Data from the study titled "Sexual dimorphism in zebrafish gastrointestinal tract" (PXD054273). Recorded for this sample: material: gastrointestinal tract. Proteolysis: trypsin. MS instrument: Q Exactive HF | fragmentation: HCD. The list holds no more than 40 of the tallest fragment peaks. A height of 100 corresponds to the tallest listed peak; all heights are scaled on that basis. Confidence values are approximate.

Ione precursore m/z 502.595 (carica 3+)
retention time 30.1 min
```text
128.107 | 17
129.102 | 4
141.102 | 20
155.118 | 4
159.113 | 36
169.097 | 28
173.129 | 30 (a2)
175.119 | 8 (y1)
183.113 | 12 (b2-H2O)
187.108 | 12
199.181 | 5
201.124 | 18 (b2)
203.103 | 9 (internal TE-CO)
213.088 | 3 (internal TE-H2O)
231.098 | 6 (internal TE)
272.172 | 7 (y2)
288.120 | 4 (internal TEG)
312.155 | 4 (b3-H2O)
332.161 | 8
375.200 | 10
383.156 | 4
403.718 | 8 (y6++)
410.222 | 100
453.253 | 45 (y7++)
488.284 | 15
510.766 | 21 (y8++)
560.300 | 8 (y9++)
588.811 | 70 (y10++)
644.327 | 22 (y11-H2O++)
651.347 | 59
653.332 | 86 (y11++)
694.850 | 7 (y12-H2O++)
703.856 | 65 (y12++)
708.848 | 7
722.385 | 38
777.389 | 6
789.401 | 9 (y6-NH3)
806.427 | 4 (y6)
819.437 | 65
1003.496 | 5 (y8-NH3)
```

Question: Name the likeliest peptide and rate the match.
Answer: VTEGVDVSQYRPR
Reliability: very high
Apparently also in the isolation window: SVPAYLAER (2+, m/z 503.27): b2 187.108, y3 375.200, y4 488.284, y5 651.347, y6 722.385, y7 819.437